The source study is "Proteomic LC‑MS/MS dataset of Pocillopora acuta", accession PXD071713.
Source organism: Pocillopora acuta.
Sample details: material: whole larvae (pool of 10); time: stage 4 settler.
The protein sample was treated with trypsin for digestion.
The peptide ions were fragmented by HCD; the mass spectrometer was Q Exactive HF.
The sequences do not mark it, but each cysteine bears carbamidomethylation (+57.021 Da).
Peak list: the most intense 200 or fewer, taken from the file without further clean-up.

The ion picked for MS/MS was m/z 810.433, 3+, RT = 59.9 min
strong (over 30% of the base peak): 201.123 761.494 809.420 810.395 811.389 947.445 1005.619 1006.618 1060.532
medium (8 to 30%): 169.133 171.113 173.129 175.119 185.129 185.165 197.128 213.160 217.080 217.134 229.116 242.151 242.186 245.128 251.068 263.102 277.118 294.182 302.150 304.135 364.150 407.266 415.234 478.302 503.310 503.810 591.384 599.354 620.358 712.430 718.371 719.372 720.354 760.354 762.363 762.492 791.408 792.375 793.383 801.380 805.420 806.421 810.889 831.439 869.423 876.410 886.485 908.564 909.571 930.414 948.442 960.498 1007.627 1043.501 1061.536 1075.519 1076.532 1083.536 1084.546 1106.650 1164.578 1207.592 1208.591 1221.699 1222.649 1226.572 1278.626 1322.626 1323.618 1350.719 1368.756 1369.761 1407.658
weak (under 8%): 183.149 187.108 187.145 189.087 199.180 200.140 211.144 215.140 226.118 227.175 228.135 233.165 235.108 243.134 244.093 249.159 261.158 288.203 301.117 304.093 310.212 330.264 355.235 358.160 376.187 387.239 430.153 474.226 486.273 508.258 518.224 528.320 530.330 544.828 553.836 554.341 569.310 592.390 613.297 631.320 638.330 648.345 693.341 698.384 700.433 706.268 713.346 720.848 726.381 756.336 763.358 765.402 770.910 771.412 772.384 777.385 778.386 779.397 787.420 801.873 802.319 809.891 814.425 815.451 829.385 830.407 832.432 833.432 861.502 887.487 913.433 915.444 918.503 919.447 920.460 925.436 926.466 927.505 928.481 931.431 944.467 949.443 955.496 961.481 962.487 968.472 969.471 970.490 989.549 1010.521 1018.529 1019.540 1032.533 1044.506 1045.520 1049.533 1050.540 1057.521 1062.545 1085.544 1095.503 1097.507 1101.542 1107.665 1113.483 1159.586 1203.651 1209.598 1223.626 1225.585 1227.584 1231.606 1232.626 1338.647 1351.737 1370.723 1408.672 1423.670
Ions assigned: 294.18 is y2+; 407.27 is y3+; 478.30 is y4+; 591.38 is y5+; 761.49 is y7+; 908.56 is y8+; 1005.62 is y9+; 503.31 is y9++; 1106.65 is y10+; 553.84 is y10++; 1221.70 is y11+; 1368.76 is y12+; 242.19 is b2+; 762.36 is b6+; 1208.59 is b10+; 544.83 is y10-H2O++; 930.41 is b8-H2O+; 1043.50 is b9-H2O+; 302.15 is internal-PFG; 355.24 is internal-GIIA; 364.15 is internal-FDT; 376.19 is internal-IFD; 415.23 is internal-PFGI; 528.32 is internal-PFGII; 599.35 is internal-PFGIIA; 503.81 is y9++ isotope; 554.34 is y10++ isotope; 592.39 is y5+ isotope; 762.49 is y7+ isotope; 909.57 is y8+ isotope; 1006.62 is y9+ isotope; 1007.63 is y9+ 2nd isotope; 1044.51 is b9-H2O+ isotope; 1209.60 is b10+ isotope; 1369.76 is y12+ isotope
Candidate peptides:
- LKFEEDDAIFDTPFGIIALFK, probability 90%
Modifications: none
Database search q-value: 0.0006
Observed mass: 2428.277 Da